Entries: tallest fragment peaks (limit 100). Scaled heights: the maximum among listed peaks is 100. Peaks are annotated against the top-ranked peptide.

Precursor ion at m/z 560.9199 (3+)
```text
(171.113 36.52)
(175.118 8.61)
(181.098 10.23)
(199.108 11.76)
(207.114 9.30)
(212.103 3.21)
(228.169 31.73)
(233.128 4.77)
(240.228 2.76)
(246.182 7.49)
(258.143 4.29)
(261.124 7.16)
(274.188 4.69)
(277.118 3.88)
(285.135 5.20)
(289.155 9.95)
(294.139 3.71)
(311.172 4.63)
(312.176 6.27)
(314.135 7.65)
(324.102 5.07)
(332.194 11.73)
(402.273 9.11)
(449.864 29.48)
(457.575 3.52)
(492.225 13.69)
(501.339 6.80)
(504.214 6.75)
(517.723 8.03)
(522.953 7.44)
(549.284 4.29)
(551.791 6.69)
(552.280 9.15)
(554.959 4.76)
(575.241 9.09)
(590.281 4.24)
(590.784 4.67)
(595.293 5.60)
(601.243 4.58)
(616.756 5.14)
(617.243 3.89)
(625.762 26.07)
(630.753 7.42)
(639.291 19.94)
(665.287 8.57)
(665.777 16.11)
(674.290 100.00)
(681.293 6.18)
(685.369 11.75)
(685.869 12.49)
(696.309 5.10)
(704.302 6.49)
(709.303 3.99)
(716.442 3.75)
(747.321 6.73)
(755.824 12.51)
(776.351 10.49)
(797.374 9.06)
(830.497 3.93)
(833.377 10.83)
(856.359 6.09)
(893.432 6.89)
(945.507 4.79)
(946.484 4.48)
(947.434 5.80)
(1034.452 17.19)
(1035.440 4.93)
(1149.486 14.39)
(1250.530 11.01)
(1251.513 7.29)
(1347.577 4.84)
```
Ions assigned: 332.19 y3 | 492.23 y4 | 639.29 y5 | 776.35 y6 | 833.38 y7 | 1034.45 y9 | 517.72 y9++ | 1149.49 y10 | 575.24 y10++ | 1250.53 y11 | 625.76 y11++ | 1347.58 y12 | 674.29 y12++ | 449.86 y12+++ | 755.82 y13++ | 171.11 b2 | 258.14 y2-NH3 | 616.76 y11-H2O++ | 617.24 y11-NH3++ | 665.29 y12-H2O++ | 665.78 y12-NH3++ | 747.32 y13-NH3++ | 181.10 PT-H2O internal | 199.11 PT internal | 233.13 YP-CO internal | 261.12 YP internal | 285.14 HF internal | 314.14 PTD internal
Ranked matches:
  VAYPTDSNGHFC(cam)GQK: firm, 99%
Modifications: carbamidomethylation on C12
Chemical formula: C72H105N21O24S
Calculated mass: 1679.7362 Da
Matched intensity: 60%
Backbone bonds with an ion: 10 of 14
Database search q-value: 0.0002
Source protein: Choline transporter-like protein (SLC44A5, A0A9L0T742)
Position in protein: 120-134
Order taken from the database: V1-A2, S7-N8, G13-K15

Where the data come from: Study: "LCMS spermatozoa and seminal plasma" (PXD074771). The sample is from Equus caballus. Ejaculates separated into seminal plasma and sperm pellet; proteins digested and analysed by Vanquish nanoLC with Orbitrap Exploris 240 in DDA mode; Sequest HT search against horse UniProt proteome, 1% FDR. The sample: material: spermatozoa (semen pellet). Protein digestion was performed with trypsin. The spectra were recorded with HCD fragmentation.